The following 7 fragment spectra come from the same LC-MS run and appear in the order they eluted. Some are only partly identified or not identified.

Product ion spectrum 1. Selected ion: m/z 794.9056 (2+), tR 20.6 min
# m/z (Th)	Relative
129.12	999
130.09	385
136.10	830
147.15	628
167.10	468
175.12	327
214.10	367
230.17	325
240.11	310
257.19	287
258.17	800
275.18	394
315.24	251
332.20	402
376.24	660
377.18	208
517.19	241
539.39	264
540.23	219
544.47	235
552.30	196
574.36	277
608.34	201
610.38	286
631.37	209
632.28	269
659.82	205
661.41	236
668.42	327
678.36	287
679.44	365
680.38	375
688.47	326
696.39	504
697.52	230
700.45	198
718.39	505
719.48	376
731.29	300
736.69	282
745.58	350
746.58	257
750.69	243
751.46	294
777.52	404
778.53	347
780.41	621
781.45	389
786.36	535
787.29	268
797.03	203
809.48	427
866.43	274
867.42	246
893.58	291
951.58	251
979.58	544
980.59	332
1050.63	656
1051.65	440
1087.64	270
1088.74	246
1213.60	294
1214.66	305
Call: VNNSSH(+57.02)LGLAYTQK (very likely)
Explained peaks: {"129.12": "y1-H2O", "136.10": "Imm-Y", "147.15": "y1", "214.10": "b2", "257.19": "y2-H2O", "275.18": "y2", "376.24": "y3", "377.18": "y3 iso1", "539.39": "y4", "544.47": "y9 2+", "610.38": "y5", "631.37": "y11 2+", "678.36": "b6-H2O", "688.47": "y12 2+", "696.39": "b6", "697.52": "b6 iso1", "745.58": "y13 2+", "780.41": "y7", "781.45": "y7 iso1", "809.48": "b7", "866.43": "b8", "893.58": "y8", "951.58": "a9", "979.58": "b9", "980.59": "b9 iso1", "1050.63": "b10", "1051.65": "b10 iso1", "1087.64": "y9", "1213.60": "b11"}

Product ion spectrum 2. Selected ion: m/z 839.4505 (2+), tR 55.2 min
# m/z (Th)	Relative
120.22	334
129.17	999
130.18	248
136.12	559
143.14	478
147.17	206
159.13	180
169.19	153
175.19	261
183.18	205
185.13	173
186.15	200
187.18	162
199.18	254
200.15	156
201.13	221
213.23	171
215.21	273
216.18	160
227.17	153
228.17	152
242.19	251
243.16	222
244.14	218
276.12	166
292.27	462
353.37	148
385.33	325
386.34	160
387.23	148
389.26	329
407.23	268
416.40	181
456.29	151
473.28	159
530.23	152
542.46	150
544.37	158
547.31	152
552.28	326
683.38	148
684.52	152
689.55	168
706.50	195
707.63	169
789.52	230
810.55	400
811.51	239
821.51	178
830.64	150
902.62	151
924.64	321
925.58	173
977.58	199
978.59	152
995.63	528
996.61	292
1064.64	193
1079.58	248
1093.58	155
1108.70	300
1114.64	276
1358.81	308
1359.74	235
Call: (+57.02)-VYSYIANPNTIPLR (likely)
Explained peaks: {"129.17": "a1", "136.12": "Imm-Y", "175.19": "y1", "292.27": "a2", "385.33": "y3", "389.26": "b3-H2O", "407.23": "b3", "552.28": "b4-H2O", "683.38": "b5", "810.55": "y7", "811.51": "y7 iso1", "830.64": "prec-H2O 2+", "924.64": "y8", "925.58": "y8 iso1", "977.58": "y9-H2O", "995.63": "y9", "996.61": "y9 iso1", "1079.58": "b9", "1108.70": "y10", "1358.81": "y12", "1359.74": "y12 iso1"}

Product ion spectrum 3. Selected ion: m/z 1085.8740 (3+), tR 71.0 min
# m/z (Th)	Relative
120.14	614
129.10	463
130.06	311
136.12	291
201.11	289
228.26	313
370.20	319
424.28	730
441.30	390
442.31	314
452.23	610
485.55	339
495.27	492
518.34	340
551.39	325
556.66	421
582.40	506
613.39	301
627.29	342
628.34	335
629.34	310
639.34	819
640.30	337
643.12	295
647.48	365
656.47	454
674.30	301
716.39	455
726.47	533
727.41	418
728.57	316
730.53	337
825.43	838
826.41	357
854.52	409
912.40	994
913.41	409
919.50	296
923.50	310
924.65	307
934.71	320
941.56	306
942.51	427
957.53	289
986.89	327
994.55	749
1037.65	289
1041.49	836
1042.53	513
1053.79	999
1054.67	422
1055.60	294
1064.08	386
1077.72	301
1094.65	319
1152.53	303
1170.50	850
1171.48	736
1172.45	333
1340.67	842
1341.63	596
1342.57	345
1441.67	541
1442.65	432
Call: AAVKEQVQSLGAEFLEITGIEESGEGSGGYAK picked at isotope +1 (near certain)
Explained peaks: {"120.14": "Imm-F", "129.10": "y1-H2O", "136.12": "Imm-Y", "201.11": "y2-NH3", "370.20": "b4", "495.27": "y5", "582.40": "y6", "639.34": "y7", "640.30": "y7 iso1", "656.47": "b13 2+", "726.47": "b7", "825.43": "y9", "826.41": "y9 iso1", "854.52": "b8", "912.40": "y10", "913.41": "y10 iso1", "923.50": "b9-H2O", "941.56": "b9", "957.53": "b18 2+", "986.89": "b19 2+", "1037.65": "b10-NH3", "1041.49": "y11", "1042.53": "y11 iso1", "1170.50": "y12", "1171.48": "y12 iso1", "1340.67": "y14", "1341.63": "y14 iso1", "1441.67": "y15", "1442.65": "y15 iso1"}

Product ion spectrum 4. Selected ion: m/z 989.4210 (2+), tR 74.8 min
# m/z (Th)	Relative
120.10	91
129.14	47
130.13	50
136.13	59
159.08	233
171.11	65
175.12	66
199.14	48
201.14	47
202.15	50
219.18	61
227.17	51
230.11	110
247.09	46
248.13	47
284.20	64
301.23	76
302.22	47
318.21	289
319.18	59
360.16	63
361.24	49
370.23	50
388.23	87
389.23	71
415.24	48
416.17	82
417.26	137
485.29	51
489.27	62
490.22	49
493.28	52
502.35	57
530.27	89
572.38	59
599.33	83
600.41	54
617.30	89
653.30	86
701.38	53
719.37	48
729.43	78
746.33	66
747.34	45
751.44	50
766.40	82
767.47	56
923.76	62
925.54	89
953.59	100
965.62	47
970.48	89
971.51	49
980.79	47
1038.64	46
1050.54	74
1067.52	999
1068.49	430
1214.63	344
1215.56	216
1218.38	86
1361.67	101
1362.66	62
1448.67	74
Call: (+57.02)-GDWNSFFPGFLC(+57.02)AC(+57.02)SR (likely); GD(+57.02)WNSFFPGFLC(+57.02)AC(+57.02)SR (long shot)
Localization is not certain.
Explained peaks (first sequence): {"120.10": "Imm-F", "159.08": "Imm-W", "175.12": "y1", "202.15": "a2", "230.11": "b2", "388.23": "a3", "416.17": "b3", "493.28": "y4", "502.35": "a4", "530.27": "b4", "599.33": "b5-H2O", "617.30": "b5", "653.30": "y5", "746.33": "b6-H2O", "766.40": "y6", "970.48": "y8", "971.51": "y8 iso1", "1050.54": "y9-NH3", "1067.52": "y9", "1068.49": "y9 iso1", "1214.63": "y10", "1215.56": "y10 iso1", "1361.67": "y11", "1362.66": "y11 iso1", "1448.67": "y12"}

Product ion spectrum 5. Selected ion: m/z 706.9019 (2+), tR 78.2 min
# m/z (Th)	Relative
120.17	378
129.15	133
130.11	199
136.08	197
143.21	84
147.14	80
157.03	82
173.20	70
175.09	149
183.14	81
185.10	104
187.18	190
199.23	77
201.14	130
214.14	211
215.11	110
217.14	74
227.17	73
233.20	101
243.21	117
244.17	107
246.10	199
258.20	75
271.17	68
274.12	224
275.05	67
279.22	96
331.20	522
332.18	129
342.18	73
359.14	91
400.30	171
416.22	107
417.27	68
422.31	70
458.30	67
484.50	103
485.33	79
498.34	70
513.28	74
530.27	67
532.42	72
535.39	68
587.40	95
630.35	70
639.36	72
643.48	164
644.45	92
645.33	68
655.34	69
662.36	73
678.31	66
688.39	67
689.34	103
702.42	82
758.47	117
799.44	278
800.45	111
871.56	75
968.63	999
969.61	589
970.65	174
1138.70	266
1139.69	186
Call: SWGLPLDLLIER picked at isotope +1 (near certain)
Explained peaks: {"175.09": "y1", "246.10": "a2", "274.12": "b2", "331.20": "b3", "400.30": "y3-NH3", "416.22": "a4", "417.27": "y3", "530.27": "y4", "532.42": "y9-H2O 2+", "643.48": "y5", "644.45": "y5 iso1", "758.47": "y6", "871.56": "y7", "968.63": "y8", "969.61": "y8 iso1", "1138.70": "y10", "1139.69": "y10 iso1"}

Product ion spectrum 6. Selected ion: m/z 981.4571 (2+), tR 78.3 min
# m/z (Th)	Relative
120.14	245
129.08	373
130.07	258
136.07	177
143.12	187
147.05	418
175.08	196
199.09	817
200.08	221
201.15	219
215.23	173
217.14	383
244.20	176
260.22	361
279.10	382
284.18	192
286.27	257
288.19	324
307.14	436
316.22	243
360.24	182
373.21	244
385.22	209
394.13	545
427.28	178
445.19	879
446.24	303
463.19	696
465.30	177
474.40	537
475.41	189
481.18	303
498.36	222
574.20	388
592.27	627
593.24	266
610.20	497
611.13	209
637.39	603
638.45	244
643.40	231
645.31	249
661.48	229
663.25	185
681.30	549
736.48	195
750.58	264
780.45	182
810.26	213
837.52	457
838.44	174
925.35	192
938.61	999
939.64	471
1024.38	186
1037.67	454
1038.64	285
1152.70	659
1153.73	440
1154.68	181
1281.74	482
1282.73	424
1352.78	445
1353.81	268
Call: C(+39.99)YSSEAEDVTSLYTIIK (likely)
Explained peaks: {"129.08": "y1-H2O", "136.07": "Imm-Y", "147.05": "y1", "260.22": "y2", "279.10": "a2", "307.14": "b2", "373.21": "y3", "394.13": "b3", "463.19": "b4-H2O", "474.40": "y4", "475.41": "y4 iso1", "481.18": "b4", "592.27": "b5-H2O", "593.24": "b5-H2O iso1", "610.20": "b5", "611.13": "b5 iso1", "637.39": "y5", "638.45": "y5 iso1", "663.25": "b6-H2O", "681.30": "b6", "750.58": "y6", "810.26": "b7", "837.52": "y7", "838.44": "y7 iso1", "925.35": "b8", "938.61": "y8", "939.64": "y8 iso1", "1024.38": "b9", "1037.67": "y9", "1038.64": "y9 iso1", "1152.70": "y10", "1153.73": "y10 iso1", "1281.74": "y11", "1282.73": "y11 iso1", "1352.78": "y12", "1353.81": "y12 iso1"}

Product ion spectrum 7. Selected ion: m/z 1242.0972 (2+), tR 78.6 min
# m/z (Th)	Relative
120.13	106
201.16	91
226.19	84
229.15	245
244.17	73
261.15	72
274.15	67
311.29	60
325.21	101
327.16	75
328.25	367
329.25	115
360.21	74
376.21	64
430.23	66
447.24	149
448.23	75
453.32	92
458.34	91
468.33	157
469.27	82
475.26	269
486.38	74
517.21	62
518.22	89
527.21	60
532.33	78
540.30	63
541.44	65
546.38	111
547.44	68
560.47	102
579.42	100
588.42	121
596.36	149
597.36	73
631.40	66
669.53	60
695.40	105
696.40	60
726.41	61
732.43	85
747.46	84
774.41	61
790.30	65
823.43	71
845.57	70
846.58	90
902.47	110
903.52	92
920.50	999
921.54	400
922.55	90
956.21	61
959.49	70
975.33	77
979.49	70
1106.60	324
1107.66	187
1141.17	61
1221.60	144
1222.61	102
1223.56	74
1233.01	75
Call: DIVFLADASDDVDWPQVQSFSK picked at isotope +1 (near certain)
Explained peaks: {"120.13": "Imm-F", "201.16": "a2", "229.15": "b2", "328.25": "b3", "447.24": "a4", "468.33": "y4", "475.26": "b4", "560.47": "a5", "588.42": "b5", "596.36": "y5", "597.36": "y5 iso1", "631.40": "a6", "695.40": "y6", "696.40": "y6 iso1", "774.41": "b7", "823.43": "y7", "845.57": "b8", "902.47": "y8-H2O", "920.50": "y8", "921.54": "y8 iso1", "1106.60": "y9", "1107.66": "y9 iso1", "1221.60": "y10", "1222.61": "y10 iso1"}

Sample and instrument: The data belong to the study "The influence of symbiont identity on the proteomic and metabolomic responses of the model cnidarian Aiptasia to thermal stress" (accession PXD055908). Species: Exaiptasia diaphana. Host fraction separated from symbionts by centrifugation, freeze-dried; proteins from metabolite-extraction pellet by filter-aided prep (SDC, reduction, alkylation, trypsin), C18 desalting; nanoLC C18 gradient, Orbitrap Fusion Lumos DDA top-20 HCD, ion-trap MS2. Digest: trypsin. MS/MS on Orbitrap Fusion Lumos, fragmentation by HCD. The fragment scans are low resolution (about ±0.5 m/z).